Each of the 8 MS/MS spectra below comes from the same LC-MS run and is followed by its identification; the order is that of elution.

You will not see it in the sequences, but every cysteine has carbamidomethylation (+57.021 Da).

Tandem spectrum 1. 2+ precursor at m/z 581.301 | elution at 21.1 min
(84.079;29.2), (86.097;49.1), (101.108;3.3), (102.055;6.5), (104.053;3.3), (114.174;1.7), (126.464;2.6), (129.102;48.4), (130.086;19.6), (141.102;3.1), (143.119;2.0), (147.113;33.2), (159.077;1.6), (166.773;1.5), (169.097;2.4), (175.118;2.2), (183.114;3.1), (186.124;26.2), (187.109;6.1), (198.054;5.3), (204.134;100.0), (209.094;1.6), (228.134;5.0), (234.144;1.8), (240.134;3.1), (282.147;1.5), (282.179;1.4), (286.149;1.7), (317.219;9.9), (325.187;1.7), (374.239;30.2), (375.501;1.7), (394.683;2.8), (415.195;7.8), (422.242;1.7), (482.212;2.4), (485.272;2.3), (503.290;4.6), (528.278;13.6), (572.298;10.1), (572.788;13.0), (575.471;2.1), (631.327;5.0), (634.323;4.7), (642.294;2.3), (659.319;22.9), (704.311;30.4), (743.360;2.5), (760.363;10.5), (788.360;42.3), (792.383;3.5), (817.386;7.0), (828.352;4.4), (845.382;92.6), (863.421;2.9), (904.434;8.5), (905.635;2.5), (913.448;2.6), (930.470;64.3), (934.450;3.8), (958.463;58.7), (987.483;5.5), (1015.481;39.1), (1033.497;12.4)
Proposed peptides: {"REEIMEGLGK": "99%"}
Modifications: none; Protein match: glutamine--fructose-6-phosphate transaminase (isomerizing) (SMACR_00314, A0A8S9A5X9)
Peak identities: 84.079: imm. K-NH3 | 86.097: imm. L/I | 101.108: imm. K | 102.055: imm. E | 104.053: imm. M | 129.102: y1-H2O | 130.086: y1-NH3 | 147.113: y1 | 186.124: y2-H2O | 187.109: y2-NH3 | 204.134: y2 | 228.134: GLG internal | 286.149: b2 | 317.219: y3 | 374.239: y4 | 394.683: b6++ | 415.195: b3 | 485.272: y5-H2O | 528.278: b4 | 572.298: p-H2O++ | 572.788: p-NH3++ | 631.327: a5 | 634.323: y6 | 642.294: b5-NH3 | 659.319: b5 | 760.363: a6 | 788.360: b6 | 817.386: a7 | 828.352: b7-NH3 | 845.382: b7 | 930.470: a8 | 958.463: b8 | 987.483: y9-H2O | 1015.481: b9

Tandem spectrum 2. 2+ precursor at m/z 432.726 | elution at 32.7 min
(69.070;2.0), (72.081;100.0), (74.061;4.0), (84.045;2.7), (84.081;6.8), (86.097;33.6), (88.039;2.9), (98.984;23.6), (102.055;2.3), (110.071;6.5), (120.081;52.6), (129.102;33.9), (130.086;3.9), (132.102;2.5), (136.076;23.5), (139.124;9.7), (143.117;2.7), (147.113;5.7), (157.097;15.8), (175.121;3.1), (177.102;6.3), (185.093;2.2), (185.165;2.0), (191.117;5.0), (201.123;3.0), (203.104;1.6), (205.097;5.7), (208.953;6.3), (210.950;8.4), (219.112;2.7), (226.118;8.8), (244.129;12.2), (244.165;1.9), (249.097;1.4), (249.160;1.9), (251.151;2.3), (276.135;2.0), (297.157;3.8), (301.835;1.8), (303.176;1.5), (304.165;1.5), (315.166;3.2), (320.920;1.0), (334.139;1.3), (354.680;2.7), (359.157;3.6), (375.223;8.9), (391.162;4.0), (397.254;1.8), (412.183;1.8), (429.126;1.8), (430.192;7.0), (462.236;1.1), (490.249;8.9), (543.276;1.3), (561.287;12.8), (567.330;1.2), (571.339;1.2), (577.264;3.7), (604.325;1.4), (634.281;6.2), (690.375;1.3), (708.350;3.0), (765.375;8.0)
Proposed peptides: {"VGFADKDL": "99%"}
Modifications: none; Protein match: Peptidase A1 domain-containing protein (SMACR_08186, A0A8S8ZKI9)
Peak identities: 72.081: imm. V | 84.081: imm. K-NH3 | 86.097: imm. L/I | 88.039: imm. D | 120.081: imm. F | 129.102: a2 | 132.102: y1 | 157.097: b2 | 177.102: GF-CO internal | 191.117: FA-CO internal | 205.097: GF internal | 219.112: FA internal | 244.129: DK internal | 276.135: GFA internal | 304.165: b3 | 315.166: ADK internal | 334.139: FAD internal | 354.680: y6++ | 359.157: DKD internal | 375.223: y3 | 391.162: GFAD internal | 430.192: ADKD internal | 462.236: FADK internal | 490.249: y4 | 543.276: y5-H2O | 561.287: y5 | 708.350: y6 | 765.375: y7

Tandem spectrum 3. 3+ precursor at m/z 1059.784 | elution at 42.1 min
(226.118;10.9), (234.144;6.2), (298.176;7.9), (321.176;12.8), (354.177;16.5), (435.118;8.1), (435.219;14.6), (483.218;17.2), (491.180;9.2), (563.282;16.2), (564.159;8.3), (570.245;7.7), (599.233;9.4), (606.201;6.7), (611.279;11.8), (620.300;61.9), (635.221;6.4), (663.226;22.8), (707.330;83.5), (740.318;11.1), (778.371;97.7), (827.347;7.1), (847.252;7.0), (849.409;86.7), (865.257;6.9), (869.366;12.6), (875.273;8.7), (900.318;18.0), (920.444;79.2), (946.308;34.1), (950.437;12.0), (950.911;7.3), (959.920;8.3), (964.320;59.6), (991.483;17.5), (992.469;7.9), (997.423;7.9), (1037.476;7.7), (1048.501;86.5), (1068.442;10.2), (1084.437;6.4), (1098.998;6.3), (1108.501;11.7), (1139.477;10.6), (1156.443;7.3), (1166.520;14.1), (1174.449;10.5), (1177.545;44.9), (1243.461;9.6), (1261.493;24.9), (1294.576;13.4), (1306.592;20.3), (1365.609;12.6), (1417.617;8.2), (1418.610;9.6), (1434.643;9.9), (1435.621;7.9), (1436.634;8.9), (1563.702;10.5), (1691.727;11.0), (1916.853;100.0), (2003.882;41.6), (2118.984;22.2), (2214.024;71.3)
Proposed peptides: {"GDDM(+15.99)EVDDAPLSPQQEQEEGAAAASGGANSSK": "99%"}
Modifications: oxidation on M4; Protein match: RRM domain-containing protein (SMACR_02945, A0A8S8ZZM1)
Peak identities: 226.118: PQ internal | 234.144: y2 | 298.176: PLS internal | 321.176: y3 | 354.177: y8++ | 435.118: b4 | 435.219: y4 | 483.218: PQQE internal | 491.180: DM(+15.99)EV internal | 563.282: y6 | 564.159: b5 | 599.233: b6-CH4SO | 611.279: PQQEQ internal | 620.300: y7 | 663.226: b6 | 707.330: y8 | 740.318: PQQEQE internal | 778.371: y9 | 849.409: y10 | 875.273: b8-H2O | 900.318: b9-CH4SO | 920.444: y11 | 946.308: b9-H2O | 964.320: b9 | 991.483: y12 | 1048.501: y13 | 1098.998: y23-NH3++ | 1156.443: b11-H2O | 1174.449: b11 | 1177.545: y14 | 1243.461: b12-H2O | 1261.493: b12 | 1306.592: y15 | 1417.617: y16-NH3 | 1418.610: y16-NH3 13C | 1434.643: y16 | 1436.634: y29-H2O++ | 1563.702: y17 | 1691.727: y18 | 1916.853: y20 | 2003.882: y21 | 2214.024: y23

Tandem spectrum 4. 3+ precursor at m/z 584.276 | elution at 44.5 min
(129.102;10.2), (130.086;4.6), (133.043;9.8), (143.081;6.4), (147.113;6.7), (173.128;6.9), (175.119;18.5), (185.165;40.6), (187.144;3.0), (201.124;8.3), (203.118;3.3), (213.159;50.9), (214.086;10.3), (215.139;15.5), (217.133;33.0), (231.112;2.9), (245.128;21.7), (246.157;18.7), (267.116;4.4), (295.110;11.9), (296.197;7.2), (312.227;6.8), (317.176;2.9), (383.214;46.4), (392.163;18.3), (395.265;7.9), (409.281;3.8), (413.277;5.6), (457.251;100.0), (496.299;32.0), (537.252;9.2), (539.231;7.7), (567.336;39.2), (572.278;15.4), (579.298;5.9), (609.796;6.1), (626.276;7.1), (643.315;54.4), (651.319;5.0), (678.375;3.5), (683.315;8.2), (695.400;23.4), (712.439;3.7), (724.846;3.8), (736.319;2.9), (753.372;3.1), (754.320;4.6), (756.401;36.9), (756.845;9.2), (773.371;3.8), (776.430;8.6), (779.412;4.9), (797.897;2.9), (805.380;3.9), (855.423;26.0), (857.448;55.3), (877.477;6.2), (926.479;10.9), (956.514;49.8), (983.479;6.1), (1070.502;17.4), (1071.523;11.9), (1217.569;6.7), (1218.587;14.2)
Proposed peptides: {"AAPFM(+15.99)FSQCQAIHAR": "99%"}
Modifications: oxidation on M5; Protein match: Leukotriene A(4) hydrolase (SMACR_06601, A0A8S9A0U2)
Peak identities: 133.043: imm. C(cam) | 143.081: b2 | 175.119: y1 | 246.157: y2 | 383.214: y3 | 392.163: PFM(+15.99) internal | 496.299: y4 | 539.231: PFM(+15.99)F internal | 567.336: y5 | 678.375: y6-NH3 | 695.400: y6 | 754.320: PFM(+15.99)FSQ internal | 855.423: y7 | 983.479: y8 | 1070.502: y9 | 1217.569: y10
Further peaks fit a co-eluting peptide: LVVTLADPNAR (2+, m/z 584.84): 213.159: b2 | 312.227: b3 | 413.277: b4 | 457.251: y4 | 572.278: y5 | 643.315: y6 | 756.401: y7 | 857.448: y8 | 956.514: y9

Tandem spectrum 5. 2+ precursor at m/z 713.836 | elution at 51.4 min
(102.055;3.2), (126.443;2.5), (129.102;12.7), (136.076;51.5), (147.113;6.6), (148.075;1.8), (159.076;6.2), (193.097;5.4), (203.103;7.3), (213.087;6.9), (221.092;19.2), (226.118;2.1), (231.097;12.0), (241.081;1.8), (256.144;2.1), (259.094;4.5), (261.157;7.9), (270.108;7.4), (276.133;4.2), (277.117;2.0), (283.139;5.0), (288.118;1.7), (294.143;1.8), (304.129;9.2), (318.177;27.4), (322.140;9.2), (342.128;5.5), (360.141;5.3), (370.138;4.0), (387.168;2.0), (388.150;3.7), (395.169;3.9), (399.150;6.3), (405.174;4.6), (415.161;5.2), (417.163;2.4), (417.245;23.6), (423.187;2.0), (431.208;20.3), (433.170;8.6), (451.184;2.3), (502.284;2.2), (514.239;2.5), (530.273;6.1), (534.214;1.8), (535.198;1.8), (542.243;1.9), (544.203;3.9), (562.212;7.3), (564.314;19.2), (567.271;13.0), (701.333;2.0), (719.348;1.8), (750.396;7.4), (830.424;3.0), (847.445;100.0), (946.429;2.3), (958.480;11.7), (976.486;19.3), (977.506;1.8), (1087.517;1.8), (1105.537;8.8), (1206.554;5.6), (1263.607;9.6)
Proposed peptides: {"YGTEEPWFVGNK": "99%"}
Modifications: none; Protein match: Glutathione S-transferase (SMACR_09020, A0A8S9A3J5)
Peak identities: 102.055: imm. E | 129.102: y1-H2O | 136.076: imm. Y | 147.113: y1 | 159.076: GT internal | 193.097: a2 | 203.103: TE-CO internal | 213.087: TE-H2O internal | 221.092: b2 | 231.097: TE internal | 241.081: EE-H2O internal | 259.094: EE internal | 261.157: y2 | 270.108: GTE-H2O internal | 288.118: GTE internal | 294.143: a3 | 304.129: b3-H2O | 318.177: y3 | 322.140: b3 | 342.128: TEE-H2O internal | 360.141: TEE internal | 417.163: GTEE internal | 417.245: y4 | 423.187: a4 | 431.208: PWF internal | 433.170: b4-H2O | 451.184: b4 | 530.273: PWFV internal | 562.212: b5-H2O | 564.314: y5 | 750.396: y6 | 830.424: y7-NH3 | 847.445: y7 | 958.480: y8-H2O | 976.486: y8 | 1087.517: y9-H2O | 1105.537: y9 | 1263.607: y11

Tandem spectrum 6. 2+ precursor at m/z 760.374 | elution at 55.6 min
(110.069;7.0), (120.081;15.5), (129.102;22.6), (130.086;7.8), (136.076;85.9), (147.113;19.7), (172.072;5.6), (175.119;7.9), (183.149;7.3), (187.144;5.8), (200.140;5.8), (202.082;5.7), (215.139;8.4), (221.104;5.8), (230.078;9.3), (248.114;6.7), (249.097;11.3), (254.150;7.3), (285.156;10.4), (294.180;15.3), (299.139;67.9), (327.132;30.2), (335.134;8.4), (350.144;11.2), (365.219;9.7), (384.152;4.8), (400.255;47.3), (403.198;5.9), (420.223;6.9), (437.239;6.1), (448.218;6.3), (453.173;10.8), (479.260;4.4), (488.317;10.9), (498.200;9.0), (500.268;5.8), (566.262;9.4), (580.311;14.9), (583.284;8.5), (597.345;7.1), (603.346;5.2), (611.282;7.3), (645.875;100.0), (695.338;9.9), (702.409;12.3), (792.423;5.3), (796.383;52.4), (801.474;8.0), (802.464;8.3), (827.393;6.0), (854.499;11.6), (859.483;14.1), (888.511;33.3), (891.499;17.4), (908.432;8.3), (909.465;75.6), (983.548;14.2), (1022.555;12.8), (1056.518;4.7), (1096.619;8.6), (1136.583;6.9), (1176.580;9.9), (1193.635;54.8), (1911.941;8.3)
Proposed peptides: {"YYGNIITDTNAFK": "99%"}
Modifications: none; Protein match: cellulase (SMACR_01445, A0A8S8ZUE1)
Peak identities: 120.081: imm. F | 129.102: y1-H2O | 130.086: y1-NH3 | 136.076: imm. Y | 147.113: y1 | 172.072: GN internal | 187.144: IT-CO internal | 215.139: IT internal | 285.156: GNI internal | 294.180: y2 | 299.139: a2 | 327.132: b2 | 335.134: YGN internal | 365.219: y3 | 384.152: b3 | 448.218: YGNI internal | 479.260: y4 | 498.200: b4 | 580.311: y5 | 583.284: a5 | 611.282: b5 | 695.338: y6 | 796.383: y7 | 909.465: y8 | 1022.555: y9 | 1136.583: y10 | 1176.580: y11-NH3 | 1193.635: y11

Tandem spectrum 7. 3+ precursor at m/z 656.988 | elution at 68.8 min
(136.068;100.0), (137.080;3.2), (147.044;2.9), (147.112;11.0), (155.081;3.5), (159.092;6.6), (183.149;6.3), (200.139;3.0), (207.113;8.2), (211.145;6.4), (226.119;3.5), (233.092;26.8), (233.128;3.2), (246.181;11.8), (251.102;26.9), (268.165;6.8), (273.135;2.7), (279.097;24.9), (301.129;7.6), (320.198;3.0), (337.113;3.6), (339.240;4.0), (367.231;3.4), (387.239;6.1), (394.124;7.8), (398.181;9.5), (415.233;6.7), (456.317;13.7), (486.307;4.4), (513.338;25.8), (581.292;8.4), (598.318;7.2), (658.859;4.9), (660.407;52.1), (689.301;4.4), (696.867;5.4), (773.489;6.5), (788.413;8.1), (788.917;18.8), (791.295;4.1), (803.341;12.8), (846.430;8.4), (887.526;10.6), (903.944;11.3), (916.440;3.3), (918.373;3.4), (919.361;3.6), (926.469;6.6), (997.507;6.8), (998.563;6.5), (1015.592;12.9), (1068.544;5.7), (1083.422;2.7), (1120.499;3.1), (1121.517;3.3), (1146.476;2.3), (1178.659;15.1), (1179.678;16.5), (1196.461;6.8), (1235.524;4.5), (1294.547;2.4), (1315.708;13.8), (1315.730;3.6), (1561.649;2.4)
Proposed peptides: {"YDDPYHYQNIFGPLVK": "99%"}
Modifications: none; Protein match: Upf1 domain-containing protein (SMACR_07821, A0A8S8ZTA6)
Peak identities: 147.112: y1 | 155.081: GP internal | 183.149: PL-CO internal | 211.145: PL internal | 246.181: y2 | 251.102: a2 | 268.165: GPL internal | 273.135: YH-CO internal | 279.097: b2 | 301.129: YH internal | 367.231: GPLV internal | 394.124: b3 | 398.181: PYH internal | 415.233: IFGP internal | 456.317: y4 | 513.338: y5 | 660.407: y6 | 689.301: PYHYQ internal | 773.489: y7 | 788.413: y13++ | 791.295: b6 | 803.341: PYHYQN internal | 887.526: y8 | 998.563: y9-NH3 | 1015.592: y9 | 1178.659: y10 | 1196.461: b9 | 1315.708: y11

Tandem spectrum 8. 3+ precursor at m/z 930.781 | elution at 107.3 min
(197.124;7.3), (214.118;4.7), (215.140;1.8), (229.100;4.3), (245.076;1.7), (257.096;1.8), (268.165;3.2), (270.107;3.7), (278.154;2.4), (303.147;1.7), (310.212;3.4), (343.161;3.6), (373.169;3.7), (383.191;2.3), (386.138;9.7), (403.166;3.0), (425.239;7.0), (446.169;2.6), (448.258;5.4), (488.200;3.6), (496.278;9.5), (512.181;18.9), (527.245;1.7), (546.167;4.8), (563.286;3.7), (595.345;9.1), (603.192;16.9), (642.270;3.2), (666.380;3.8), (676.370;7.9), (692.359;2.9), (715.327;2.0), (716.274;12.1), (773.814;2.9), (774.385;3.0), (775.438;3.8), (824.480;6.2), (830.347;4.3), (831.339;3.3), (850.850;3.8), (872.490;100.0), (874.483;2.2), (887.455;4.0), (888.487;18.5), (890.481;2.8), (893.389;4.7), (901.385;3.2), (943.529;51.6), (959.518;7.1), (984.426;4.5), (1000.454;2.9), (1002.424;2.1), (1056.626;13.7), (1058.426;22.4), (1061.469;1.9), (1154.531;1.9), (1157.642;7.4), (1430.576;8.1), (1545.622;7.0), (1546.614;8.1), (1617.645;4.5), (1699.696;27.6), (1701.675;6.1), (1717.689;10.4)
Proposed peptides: {"CLECGIDNLDKEDATIAPVIDAVMK": "90%"}
Modifications: only the fixed ones; Protein match: Ubiquitin carboxyl-terminal hydrolase (SMACR_09023, A0A8S8ZXH7)
Peak identities: 215.140: TI internal | 245.076: ED internal | 268.165: APV internal | 278.154: y2 | 310.212: PVI internal | 343.161: IDN internal | 373.169: DKE internal | 403.166: b3 | 425.239: PVID internal | 446.169: CGID internal | 448.258: y4 | 488.200: DKED internal | 496.278: PVIDA internal | 563.286: y5 | 595.345: PVIDAV internal | 676.370: y6 | 775.438: y7 | 872.490: y8 | 943.529: y9 | 1058.426: b9-NH3 | 1545.622: b13-NH3 | 1546.614: b13-NH3 13C

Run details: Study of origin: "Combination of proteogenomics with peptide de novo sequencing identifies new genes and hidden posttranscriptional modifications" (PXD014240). The sample derives from Sordaria macrospora. Conditions of this sample: strain: R19027 (wild type); genotype: wild type; genome: PRJNA391581; material: mycelium; time: 7 days; medium: BMM liquid medium; method: trypsin digestion, pH 8. Proteolytic enzyme: trypsin.